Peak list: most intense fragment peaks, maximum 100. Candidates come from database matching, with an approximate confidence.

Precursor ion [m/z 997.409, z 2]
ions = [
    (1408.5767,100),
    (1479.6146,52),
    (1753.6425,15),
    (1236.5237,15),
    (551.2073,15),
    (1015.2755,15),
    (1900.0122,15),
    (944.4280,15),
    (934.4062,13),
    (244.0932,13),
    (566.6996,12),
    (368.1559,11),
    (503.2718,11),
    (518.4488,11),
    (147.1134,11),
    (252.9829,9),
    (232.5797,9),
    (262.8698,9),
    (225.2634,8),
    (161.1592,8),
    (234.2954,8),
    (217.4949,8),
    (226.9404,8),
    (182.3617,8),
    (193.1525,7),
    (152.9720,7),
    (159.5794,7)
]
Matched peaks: 147.1134: y1, 934.4062: y8, 1236.5237: y11, 1408.5767: y13, 1479.6146: y14, 368.1559: b4-18, 244.0932: int NE
Ranked matches:
#1 EAANEAGDSSQDEAEEDVK: very likely
Molecular formula: C77H120N22O40
Theoretical neutral mass: 1992.8032 Da
Share of listed intensity explained: 51%
Backbone bonds with an ion: 5 of 18
From protein: DNA-directed RNA polymerase III subunit RPC5 (Polr3e, Q9CZT4)
Location: 153-171
Order not fixed by the main ion series: E1-E5, G7-D8, S9-Q11, D12-V18

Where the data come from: The origin of the sample is Mus musculus. The sample: material: RNA pull-down eluate from differentiated neuronal cell lysate; extract: desthiobiotinylated RNA affinity purification. The digestion used trypsin. Recorded on Q Exactive HF. These are deconvoluted peaks, so an ion of higher charge, the precursor included, can appear at its 1+ m/z.